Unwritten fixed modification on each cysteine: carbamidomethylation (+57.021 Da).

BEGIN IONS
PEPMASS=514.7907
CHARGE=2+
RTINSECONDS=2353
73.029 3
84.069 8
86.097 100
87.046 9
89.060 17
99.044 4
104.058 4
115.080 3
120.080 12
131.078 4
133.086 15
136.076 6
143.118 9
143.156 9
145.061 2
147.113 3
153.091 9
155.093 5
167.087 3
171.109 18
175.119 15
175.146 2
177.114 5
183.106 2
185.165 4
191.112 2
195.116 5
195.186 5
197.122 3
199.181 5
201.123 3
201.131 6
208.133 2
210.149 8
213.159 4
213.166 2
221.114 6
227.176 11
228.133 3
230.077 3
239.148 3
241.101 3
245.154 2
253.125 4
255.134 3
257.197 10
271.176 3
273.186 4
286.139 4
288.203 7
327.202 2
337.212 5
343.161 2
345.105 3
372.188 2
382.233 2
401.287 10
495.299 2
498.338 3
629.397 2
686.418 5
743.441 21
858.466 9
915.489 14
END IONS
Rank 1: LGDGGLDILR [firm]
Monoisotopic mass: 1027.5662 Da | Precursor error: +0.6 ppm | Intensity explained: 48% | Protein: D-3-phosphoglycerate dehydrogenase (LOC112283302, A0A2K1L7G3) | Location: 212-221 | Precursor neutral mass: 1027.567 Da | Residues the ladder does not order: L6-D7
Ions assigned: 86.097 imm. L/I, 143.118 a2, 175.119 y1, 199.181 int IL-CO, 227.176 int IL, 228.133 int GGL, 230.077 int GDG, 271.176 y2-NH3, 286.139 b3, 288.203 y2, 343.161 b4, 401.287 y3, 629.397 y5, 686.418 y6, 743.441 y7, 858.466 y8, 915.489 y9

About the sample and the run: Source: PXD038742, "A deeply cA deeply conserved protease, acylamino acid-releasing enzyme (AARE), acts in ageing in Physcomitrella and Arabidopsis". The study examines the role of acylamino acid-releasing enzymes (AARE), proteases acting on oxidized proteins, in plant ageing in the moss Physcomitrella and in Arabidopsis. Proteomics here covers immunoprecipitations of Citrine-tagged PpAARE isoforms from Physcomitrella protonema to identify the tagged protein and its interaction partners, including other AARE isoforms. The protease here was trypsin. Recorded on Q Exactive.